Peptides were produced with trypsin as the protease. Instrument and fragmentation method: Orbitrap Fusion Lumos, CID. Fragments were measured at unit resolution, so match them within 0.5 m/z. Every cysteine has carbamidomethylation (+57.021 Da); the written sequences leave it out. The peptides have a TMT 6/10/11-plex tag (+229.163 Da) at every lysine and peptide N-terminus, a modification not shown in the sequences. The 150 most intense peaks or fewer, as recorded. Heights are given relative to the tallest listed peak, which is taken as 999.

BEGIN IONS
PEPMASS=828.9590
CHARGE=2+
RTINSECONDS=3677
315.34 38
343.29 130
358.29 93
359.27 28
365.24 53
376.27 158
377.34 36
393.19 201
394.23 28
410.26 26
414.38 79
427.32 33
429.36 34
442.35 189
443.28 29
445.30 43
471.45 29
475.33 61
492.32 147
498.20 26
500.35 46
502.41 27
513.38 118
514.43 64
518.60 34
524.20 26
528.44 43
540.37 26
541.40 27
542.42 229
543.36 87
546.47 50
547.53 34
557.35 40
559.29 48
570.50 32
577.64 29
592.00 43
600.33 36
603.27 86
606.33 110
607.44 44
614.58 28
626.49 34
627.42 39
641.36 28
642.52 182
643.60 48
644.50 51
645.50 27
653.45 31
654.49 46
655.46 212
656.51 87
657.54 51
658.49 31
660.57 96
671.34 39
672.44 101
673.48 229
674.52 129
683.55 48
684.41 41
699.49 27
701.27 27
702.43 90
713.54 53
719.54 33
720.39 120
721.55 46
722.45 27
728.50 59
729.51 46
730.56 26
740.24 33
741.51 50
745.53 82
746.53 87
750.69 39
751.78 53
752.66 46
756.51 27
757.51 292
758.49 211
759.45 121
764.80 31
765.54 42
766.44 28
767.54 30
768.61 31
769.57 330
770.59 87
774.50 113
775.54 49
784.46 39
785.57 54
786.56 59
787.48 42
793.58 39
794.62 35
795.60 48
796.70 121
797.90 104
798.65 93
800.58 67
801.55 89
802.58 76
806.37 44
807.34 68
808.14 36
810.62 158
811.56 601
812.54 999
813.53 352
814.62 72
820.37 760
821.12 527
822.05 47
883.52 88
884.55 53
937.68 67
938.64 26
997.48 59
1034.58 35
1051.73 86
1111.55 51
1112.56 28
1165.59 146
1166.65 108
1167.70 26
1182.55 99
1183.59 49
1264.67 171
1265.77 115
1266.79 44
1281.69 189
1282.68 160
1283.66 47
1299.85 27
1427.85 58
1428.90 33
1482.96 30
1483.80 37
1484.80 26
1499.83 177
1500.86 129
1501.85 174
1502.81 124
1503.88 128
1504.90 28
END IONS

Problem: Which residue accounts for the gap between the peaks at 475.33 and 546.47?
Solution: The residue mass of alanine (A) is 71.04, which matches the gap of 71.14.

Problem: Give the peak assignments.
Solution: parent-H2O^2 = 820.37 | b_1 = 393.19 | b_9 = 1281.69 | y_9 = 1264.67 | b_9 iso1 = 1282.68 | y_1 = 376.27 | b_2 = 492.32 | y_8 = 1165.59 | b_4 = 720.39 | y_9 iso1 = 1265.77 | y_5 = 774.50 | b_3 = 606.33 | y_8 iso1 = 1166.65 | b_8 = 1182.55 | y_1-H2O = 358.29 | b_4-H2O = 702.43 | b_5 = 883.52 | y_2 = 475.33 | b_6 = 997.48 | b_5 iso1 = 884.55 | a_1 = 365.24 | b_7 = 1111.55 | y_3 = 546.47 | b_8 iso1 = 1183.59 | y_5 iso1 = 775.54 | b_4 iso1 = 721.55 | b_3 iso1 = 607.44 | y_1 iso1 = 377.34 | y_7-NH3 = 1034.58 | b_1 iso1 = 394.23 | b_7 iso1 = 1112.56

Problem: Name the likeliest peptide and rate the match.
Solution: {"YVNNYNNAVK": "99%"}

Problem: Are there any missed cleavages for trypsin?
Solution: No missed sites.

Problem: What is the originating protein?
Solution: Superoxide dismutase [Fe] (sodB, P18655), residues 35 to 44.